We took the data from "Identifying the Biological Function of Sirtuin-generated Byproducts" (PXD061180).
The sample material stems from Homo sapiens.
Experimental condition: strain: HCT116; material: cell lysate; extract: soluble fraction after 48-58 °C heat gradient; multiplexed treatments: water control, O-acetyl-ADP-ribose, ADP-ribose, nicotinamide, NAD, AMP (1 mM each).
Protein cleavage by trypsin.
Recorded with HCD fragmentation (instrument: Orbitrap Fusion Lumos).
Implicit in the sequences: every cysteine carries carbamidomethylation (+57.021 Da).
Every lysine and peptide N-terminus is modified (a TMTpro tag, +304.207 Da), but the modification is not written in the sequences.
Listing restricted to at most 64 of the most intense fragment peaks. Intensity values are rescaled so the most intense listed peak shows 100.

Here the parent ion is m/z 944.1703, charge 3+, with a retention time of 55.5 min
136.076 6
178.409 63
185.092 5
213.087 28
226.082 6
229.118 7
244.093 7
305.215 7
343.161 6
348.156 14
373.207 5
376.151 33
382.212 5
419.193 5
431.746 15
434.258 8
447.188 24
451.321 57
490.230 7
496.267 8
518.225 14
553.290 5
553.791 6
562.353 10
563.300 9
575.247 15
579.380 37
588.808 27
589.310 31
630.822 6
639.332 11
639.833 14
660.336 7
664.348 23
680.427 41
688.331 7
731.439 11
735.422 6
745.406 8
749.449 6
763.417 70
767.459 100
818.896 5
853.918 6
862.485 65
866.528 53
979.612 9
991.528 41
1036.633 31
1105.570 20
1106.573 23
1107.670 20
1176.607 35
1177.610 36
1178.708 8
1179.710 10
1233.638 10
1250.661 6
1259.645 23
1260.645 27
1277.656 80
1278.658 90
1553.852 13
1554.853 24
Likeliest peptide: EETVVENATPDYAAGLVSTQK, high
Theoretical neutral mass: 2829.4893 Da; Cleavages seen: 18 of 20; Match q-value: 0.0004; Organism: Homo sapiens; Measured neutral mass: 2829.489 Da; Order not shown by the fragments: P10-Y12
Labelled peaks:
451.321  y_1
579.380  y_2
680.427  y_3
767.459  y_4
866.528  y_5
979.612  y_6
1036.633  y_7
1107.670  y_8
1178.708  y_9
1553.852  y_12
434.258  b_1
563.300  b_2
664.348  b_3
763.417  b_4
862.485  b_5
991.528  b_6
1105.570  b_7
1176.607  b_8
1277.656  b_9
562.353  y_2-NH3
749.449  y_4-H2O
745.406  b_4-H2O
1259.645  b_9-H2O
735.422  a_4
185.092  internal PD-CO
213.087  internal PD
226.082  internal EN-H2O
229.118  internal VE
244.093  internal EN
343.161  internal VEN
376.151  internal PDY
447.188  internal PDYA
518.225  internal PDYAA
575.247  internal PDYAAG
136.076  imm(Y)
305.215  tag ion
1106.573  b_7 iso1
1177.610  b_8 iso1
1179.710  y_9 iso1
1260.645  b_9-H2O iso1
1278.658  b_9 iso1
1554.853  y_12 iso1